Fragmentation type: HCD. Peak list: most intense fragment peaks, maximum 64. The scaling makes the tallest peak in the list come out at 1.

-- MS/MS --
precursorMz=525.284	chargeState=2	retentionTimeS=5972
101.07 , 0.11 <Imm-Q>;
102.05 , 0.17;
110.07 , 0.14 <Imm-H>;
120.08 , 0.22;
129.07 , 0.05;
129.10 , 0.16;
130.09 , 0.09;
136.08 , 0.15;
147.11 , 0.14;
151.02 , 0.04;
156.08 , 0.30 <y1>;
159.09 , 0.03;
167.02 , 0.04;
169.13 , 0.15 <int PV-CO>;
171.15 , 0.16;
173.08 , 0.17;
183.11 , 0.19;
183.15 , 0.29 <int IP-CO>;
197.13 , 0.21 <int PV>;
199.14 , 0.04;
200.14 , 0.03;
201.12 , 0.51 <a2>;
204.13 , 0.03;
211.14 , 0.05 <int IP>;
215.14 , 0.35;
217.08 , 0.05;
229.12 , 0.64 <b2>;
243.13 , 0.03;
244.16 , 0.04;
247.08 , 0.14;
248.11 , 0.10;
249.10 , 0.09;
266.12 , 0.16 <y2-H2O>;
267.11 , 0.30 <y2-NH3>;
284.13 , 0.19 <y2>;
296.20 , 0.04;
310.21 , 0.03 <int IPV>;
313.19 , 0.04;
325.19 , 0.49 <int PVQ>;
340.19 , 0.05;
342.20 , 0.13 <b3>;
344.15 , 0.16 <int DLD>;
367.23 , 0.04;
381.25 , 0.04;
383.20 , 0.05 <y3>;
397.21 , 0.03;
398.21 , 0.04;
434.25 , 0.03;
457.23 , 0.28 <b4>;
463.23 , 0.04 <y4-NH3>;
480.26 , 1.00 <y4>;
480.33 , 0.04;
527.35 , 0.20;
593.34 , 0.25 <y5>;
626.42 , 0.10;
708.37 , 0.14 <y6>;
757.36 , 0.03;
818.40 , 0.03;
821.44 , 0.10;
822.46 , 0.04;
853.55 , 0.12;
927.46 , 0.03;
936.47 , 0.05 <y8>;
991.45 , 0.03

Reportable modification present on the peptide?
Modifications to report: none.

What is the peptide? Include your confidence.
1. LDLDIPVQH (99%)

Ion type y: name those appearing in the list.
y1, y2, y3, y4, y5, y6 and y8.

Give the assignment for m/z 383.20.
Identity of m/z 383.20: y3 - the last 3 residues (VQH), charge 1+.

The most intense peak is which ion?
m/z 480.26 represents y4, namely the last 4 residues (PVQH), charge 1+.